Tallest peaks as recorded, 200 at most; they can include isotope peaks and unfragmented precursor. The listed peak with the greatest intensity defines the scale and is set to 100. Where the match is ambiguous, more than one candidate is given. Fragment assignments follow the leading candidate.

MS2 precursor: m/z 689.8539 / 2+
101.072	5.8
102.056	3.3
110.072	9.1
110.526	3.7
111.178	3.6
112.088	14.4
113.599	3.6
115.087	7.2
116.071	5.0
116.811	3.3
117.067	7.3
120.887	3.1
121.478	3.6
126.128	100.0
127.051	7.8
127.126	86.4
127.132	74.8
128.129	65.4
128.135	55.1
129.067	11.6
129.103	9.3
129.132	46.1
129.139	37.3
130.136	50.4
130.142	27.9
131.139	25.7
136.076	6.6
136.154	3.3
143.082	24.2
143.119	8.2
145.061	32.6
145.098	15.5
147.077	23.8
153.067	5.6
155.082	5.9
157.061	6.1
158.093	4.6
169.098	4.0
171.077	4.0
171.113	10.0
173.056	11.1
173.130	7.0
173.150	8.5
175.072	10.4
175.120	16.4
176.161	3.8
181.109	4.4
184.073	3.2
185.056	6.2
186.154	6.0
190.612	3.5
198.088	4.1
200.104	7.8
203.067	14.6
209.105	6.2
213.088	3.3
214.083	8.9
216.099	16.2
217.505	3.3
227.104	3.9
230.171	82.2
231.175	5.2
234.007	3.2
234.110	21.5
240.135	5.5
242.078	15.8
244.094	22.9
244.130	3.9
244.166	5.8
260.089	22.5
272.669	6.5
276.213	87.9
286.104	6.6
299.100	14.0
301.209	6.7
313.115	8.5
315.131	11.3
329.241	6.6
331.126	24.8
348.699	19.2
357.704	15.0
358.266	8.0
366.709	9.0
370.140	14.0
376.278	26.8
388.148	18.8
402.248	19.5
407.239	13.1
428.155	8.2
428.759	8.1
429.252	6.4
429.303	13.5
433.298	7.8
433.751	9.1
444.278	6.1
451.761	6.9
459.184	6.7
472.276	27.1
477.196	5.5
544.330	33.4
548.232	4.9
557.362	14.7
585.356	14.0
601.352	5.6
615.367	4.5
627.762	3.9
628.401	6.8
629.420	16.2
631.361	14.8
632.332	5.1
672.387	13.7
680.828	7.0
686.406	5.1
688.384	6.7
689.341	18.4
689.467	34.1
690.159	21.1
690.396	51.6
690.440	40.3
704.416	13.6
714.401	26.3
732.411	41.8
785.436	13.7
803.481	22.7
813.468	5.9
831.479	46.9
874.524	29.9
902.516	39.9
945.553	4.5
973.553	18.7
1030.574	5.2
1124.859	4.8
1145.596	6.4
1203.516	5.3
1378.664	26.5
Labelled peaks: 147.077: y2, 234.110: y3, 477.196: y6, 548.232: y7, 429.303: b2, 544.330: b3, 631.361: b4, 732.411: b5, 831.479: b6, 902.516: b7, 451.761: b7++, 973.553: b8, 1030.574: b9, 1145.596: b10, 129.067: y2-H2O, 216.099: y3-H2O, 331.126: y4-H2O, 388.148: y5-H2O, 459.184: y6-H2O, 714.401: b5-H2O, 813.468: b6-H2O, 407.239: b6-H2O++, 704.416: a5, 803.481: a6, 874.524: a7, 945.553: a8, 200.104: AAG internal, 242.078: GDS-H2O internal, 244.094: AGD internal, 260.089: GDS internal, 315.131: AAGD internal, 230.171: tag ion, 126.128: reporter ion, 127.126: reporter ion, 127.132: reporter ion, 128.129: reporter ion, 128.135: reporter ion, 129.132: reporter ion, 129.139: reporter ion, 130.136: reporter ion, 130.142: reporter ion, 131.139: reporter ion, 231.175: tag ion iso1
Top hit: K(tmt)ADSTVAAGDSGA
Reliability: confident, 99%
Modifications: a TMT 6/10/11-plex tag on K1
Calculated monoisotopic mass: 1377.6939 Da
Precursor error: -0.5 ppm
Bonds covered: 10 of 12
Protein: ATP-dependent Clp protease ATP-binding subunit (clpC2, Q0K1F3)
Residues: 912-924
Taxon: Cupriavidus necator

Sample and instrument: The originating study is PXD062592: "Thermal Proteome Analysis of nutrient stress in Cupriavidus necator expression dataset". Origin (species): Cupriavidus necator H16. The protein sample was treated with trypsin for digestion. Instrument of acquisition: Q Exactive. These are deconvoluted peaks, so an ion of higher charge, the precursor included, can appear at its 1+ m/z.